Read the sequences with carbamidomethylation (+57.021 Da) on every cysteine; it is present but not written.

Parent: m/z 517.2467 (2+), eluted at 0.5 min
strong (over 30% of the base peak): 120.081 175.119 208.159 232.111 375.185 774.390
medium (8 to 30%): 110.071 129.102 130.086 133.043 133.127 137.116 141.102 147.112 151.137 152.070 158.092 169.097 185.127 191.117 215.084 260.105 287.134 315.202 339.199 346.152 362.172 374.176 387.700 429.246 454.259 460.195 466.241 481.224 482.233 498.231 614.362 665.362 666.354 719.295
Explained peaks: y1-H2O = 129.102, y1-NH3 = 130.086, a1 = 133.043, y1 = 147.112, a2 = 232.111, b2 = 260.105, y3 = 315.202, internal CGK = 346.152, y7^2+ = 387.700, y4 = 429.246, internal CGKN = 460.195, y6 = 614.362, b6 = 719.295, y7 = 774.390
Suggested sequence: CVCGKNPAK
Confidence: firm
PTMs: only the fixed ones; Formula: C41H72N14O13S2; Share of listed intensity explained: 44%; Bonds covered: 5 of 8; Protein match: Bifunctional glutamate/proline--tRNA ligase (EPRS1, P07814); Species: Homo sapiens; Observed mass: 1032.479 Da; Order taken from the database: C1-V2, G4-K5, P7-A8

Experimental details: Organism of origin: Homo sapiens. The sample: extract: whole proteome; method: triplex SILAC (light/medium/heavy), basic reversed-phase fractionation, Q Exactive; silac mix: light lenalidomide 1 uM, medium lenalidomide 10 uM, heavy DMSO; fraction: 08. Digestion was done with trypsin. The data were collected using HCD fragmentation.